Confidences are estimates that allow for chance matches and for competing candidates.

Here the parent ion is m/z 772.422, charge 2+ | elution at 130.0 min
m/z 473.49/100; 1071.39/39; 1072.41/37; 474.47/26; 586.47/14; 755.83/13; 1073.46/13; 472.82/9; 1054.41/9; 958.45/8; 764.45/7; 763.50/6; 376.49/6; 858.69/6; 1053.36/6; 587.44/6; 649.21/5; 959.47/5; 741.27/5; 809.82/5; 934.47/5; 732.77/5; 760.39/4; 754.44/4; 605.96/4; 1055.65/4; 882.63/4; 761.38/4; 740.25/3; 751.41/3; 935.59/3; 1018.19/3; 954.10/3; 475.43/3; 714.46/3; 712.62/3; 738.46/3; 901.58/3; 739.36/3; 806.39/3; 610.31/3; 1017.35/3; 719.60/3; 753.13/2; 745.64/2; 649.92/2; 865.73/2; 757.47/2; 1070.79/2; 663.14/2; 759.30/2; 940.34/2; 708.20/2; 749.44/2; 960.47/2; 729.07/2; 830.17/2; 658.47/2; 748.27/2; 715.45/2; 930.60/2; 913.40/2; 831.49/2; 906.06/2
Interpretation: VFFTDYGQIPK[TMT6plex] (prob. 99%)
Elemental formula: C72[13C]4H111N14[15N]O19 | Intensity explained: 48% | Bonds covered: 4 of 10 | Source protein: Prolow-density lipoprotein receptor-related protein 1 (Lrp1, Q91ZX7) | Protein positions: 338-348 | Organism: Mus musculus | Neutral mass: 1542.829 Da
Fragment ions: y2 = 473.49, y2+i = 474.47, y3 = 586.47, y3+i = 587.44, b5 = 610.31, y4 = 714.46, b8 = 958.45, b8+i = 959.47, b9-NH3 = 1054.41, b9 = 1071.39

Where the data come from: The sample was prepared from Mus musculus. Sample conditions: strain: C2C12; material: myoblast cells; treatment: APEX-galectin-1 proximity labeling; extract: streptavidin enrichment of biotinylated proteins. Proteolysis was carried out with trypsin. Fragmentation: CID; instrument: Orbitrap Fusion. Fragments were measured at unit resolution, so match them within 0.5 m/z.